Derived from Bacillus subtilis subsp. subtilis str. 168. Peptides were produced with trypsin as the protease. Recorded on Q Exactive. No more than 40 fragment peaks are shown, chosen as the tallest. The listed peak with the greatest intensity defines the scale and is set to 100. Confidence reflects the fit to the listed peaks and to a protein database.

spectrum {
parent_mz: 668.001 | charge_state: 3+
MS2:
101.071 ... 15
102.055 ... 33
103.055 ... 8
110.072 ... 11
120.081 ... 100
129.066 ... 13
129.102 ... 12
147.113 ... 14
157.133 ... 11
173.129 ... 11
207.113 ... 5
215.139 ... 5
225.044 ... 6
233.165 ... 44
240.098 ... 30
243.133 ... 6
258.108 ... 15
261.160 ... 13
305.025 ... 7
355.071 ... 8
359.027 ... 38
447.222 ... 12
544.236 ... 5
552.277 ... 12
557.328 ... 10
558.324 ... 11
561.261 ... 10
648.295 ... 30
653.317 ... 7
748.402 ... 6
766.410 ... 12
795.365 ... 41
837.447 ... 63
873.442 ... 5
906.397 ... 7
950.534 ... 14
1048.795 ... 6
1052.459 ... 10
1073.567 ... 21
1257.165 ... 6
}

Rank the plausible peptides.
#1 ATEHITLAIEQFSNGNEK (prob. 99%)

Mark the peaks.
147.113: y1, 447.222: y4, 561.261: y5, 648.295: y6, 795.365: y7, 1052.459: y9, 552.277: b5, 653.317: b6, 766.410: b7, 837.447: b8, 950.534: b9, 129.102: y1-H2O, 544.236: y5-NH3, 906.397: y8-NH3, 748.402: b7-H2O, 215.139: internal-IT, 240.098: internal-EQ-H2O, 243.133: internal-IE, 258.108: internal-EQ, 101.071: immonium Q, 102.055: immonium E, 110.072: immonium H, 120.081: immonium F

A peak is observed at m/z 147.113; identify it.
m/z 147.113 represents y1, namely the last residue (K), charge 1+.

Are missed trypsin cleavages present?
No.

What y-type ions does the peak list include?
y1, y4, y5, y6, y7 and y9.